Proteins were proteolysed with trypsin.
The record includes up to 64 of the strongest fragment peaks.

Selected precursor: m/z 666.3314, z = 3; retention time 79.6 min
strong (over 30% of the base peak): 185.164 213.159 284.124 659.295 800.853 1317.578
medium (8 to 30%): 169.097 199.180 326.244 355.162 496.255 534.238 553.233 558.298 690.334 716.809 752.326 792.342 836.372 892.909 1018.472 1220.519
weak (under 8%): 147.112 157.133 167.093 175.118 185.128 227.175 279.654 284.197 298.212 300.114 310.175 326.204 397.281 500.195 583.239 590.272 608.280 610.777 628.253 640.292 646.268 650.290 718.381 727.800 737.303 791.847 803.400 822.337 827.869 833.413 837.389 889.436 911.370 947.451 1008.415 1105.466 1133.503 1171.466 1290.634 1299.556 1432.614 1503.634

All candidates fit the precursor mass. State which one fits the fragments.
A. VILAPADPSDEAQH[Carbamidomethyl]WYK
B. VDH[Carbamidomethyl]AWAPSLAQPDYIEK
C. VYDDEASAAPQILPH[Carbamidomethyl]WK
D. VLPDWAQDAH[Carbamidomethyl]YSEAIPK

A, sequence VILAPADPSDEAQH[Carbamidomethyl]WYK.

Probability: 0.90
Marked peaks: y(1) (147.11); y(2) (310.18); y(3) (496.26); y(4) (690.33); y(6) (889.44); y(7) (1018.47); y(8) (1133.50); y(9) (1220.52); y(9)++ (610.78); y(10) (1317.58); y(10)++ (659.30); y(11) (1432.61); y(11)++ (716.81); y(12) (1503.63); y(12)++ (752.33); y(13)++ (800.85); y(14)++ (836.37); y(15)++ (892.91); b(2) (213.16); b(3) (326.24); b(4) (397.28); y(10)-H2O (1299.56); y(10)-H2O++ (650.29); y(13)-H2O++ (791.85); y(13)-NH3++ (792.34); y(14)-NH3++ (827.87); b(13)-NH3 (1290.63); a(2) (185.16); internal-LA-CO (157.13); internal-AP (169.10); internal-LA (185.13); internal-IL-CO (199.18); internal-IL (227.18); internal-PAD (284.12); internal-ILA (298.21); internal-APAD (355.16); internal-PSDEA (500.20); internal-PADPSD (583.24); internal-PSDEAQ (628.25)